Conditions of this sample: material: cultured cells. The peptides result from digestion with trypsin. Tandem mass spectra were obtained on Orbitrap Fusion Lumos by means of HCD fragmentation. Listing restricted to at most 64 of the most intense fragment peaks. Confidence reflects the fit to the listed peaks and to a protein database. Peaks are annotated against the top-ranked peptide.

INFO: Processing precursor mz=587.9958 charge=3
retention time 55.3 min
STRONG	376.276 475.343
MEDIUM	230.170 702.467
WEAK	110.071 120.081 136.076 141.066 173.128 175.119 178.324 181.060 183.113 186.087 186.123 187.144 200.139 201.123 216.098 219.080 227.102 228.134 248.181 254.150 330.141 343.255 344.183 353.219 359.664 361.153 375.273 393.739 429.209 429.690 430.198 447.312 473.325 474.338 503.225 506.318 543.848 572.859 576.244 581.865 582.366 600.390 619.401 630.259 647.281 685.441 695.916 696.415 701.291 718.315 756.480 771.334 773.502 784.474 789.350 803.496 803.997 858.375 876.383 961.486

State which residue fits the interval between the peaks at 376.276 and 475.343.
Spacing 99.067 -> valine (V), residue mass 99.068.

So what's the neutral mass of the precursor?
Subtract 1.00728 from the m/z and multiply the result by 3: 1760.966 Da.

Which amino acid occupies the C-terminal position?
Lysine (K)

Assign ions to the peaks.
376.276: y1
475.343: y2
702.467: y4
773.502: y5
216.098: b2
330.141: b3
429.209: b4
576.244: b5
647.281: b6
718.315: b7
789.350: b8
876.383: b9
685.441: y4-NH3
756.480: y5-NH3
630.259: b6-NH3
701.291: b7-NH3
858.375: b9-H2O
173.128: int. SI-CO
183.113: int. SI-H2O
186.087: int. AN
200.139: int. NI-CO
201.123: int. SI
219.080: int. M[Oxidation]A
228.134: int. NI
361.153: int. NVM[Oxidation]
230.170: cleaved tag

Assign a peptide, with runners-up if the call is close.
SQNVM[Oxidation]AAASIANIVK[TMT6plex]
Confidence in the match: almost certain
Alternatives: n/a

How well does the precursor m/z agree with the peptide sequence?
By calculation the m/z is 587.9959, which means an error of -0.1 ppm.

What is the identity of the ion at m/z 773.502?
m/z 773.502 is assigned as y5, that is, the last 5 residues (ANIVK), charge 1+.